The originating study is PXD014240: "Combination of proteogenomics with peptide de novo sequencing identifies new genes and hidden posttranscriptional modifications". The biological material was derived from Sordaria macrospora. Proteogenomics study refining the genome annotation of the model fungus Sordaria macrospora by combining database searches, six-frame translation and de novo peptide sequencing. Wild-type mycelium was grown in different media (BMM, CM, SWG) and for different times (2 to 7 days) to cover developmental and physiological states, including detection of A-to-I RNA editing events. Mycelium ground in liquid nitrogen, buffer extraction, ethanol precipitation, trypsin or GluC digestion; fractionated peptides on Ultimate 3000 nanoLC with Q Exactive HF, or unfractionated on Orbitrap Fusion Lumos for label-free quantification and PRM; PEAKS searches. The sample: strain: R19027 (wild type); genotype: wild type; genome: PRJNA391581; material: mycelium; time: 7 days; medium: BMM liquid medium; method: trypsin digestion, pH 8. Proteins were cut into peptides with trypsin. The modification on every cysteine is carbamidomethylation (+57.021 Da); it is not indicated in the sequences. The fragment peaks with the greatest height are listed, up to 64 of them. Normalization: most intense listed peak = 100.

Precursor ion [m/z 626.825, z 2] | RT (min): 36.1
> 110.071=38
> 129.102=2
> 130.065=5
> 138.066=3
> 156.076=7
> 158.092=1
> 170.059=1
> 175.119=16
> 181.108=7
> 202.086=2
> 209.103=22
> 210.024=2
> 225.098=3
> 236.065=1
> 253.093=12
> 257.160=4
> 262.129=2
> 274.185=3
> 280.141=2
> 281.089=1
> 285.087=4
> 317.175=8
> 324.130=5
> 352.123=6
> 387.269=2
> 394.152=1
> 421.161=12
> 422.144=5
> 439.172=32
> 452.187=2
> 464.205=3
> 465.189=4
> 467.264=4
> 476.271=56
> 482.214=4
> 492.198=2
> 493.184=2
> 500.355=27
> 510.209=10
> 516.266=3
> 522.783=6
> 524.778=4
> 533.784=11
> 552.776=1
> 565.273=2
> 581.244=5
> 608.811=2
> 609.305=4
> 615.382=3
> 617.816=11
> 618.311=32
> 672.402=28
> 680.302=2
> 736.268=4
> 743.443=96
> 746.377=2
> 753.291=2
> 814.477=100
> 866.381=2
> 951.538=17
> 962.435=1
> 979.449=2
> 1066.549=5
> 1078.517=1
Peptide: WDHAAGDLIVR
Conf.: 99%
Alternative assignments: none found
PTMs: none
Monoisotopic mass: 1251.6360 Da
Share of listed intensity explained: 87%
Backbone bonds with an ion: 10 of 10
Species: Sordaria macrospora
Specificity: one end was not made by the enzyme
Assignments:
> 110.071=38 = imm(H)
> 129.102=2 = ?
> 130.065=5 = ?
> 138.066=3 = ?
> 156.076=7 = ?
> 158.092=1 = y1-NH3
> 170.059=1 = ?
> 175.119=16 = y1
> 181.108=7 = int HA-CO
> 202.086=2 = ?
> 209.103=22 = int HA
> 210.024=2 = ?
> 225.098=3 = int DH-CO
> 236.065=1 = ?
> 253.093=12 = int DH
> 257.160=4 = y2-NH3
> 262.129=2 = ?
> 274.185=3 = y2
> 280.141=2 = int HAA
> 281.089=1 = ?
> 285.087=4 = ?
> 317.175=8 = ?
> 324.130=5 = int DHA
> 352.123=6 = ?
> 387.269=2 = y3
> 394.152=1 = ?
> 421.161=12 = b3-H2O
> 422.144=5 = ?
> 439.172=32 = b3
> 452.187=2 = ?
> 464.205=3 = ?
> 465.189=4 = ?
> 467.264=4 = y9-H2O++
> 476.271=56 = y9++
> 482.214=4 = a4
> 492.198=2 = b4-H2O
> 493.184=2 = ?
> 500.355=27 = y4
> 510.209=10 = b4
> 516.266=3 = ?
> 522.783=6 = ?
> 524.778=4 = y10-H2O++
> 533.784=11 = y10++
> 552.776=1 = ?
> 565.273=2 = ?
> 581.244=5 = b5
> 608.811=2 = ?
> 609.305=4 = ?
> 615.382=3 = y5
> 617.816=11 = parent-H2O++
> 618.311=32 = parent-NH3++
> 672.402=28 = y6
> 680.302=2 = ?
> 736.268=4 = ?
> 743.443=96 = y7
> 746.377=2 = ?
> 753.291=2 = b7
> 814.477=100 = y8
> 866.381=2 = b8
> 951.538=17 = y9
> 962.435=1 = ?
> 979.449=2 = b9
> 1066.549=5 = y10
> 1078.517=1 = b10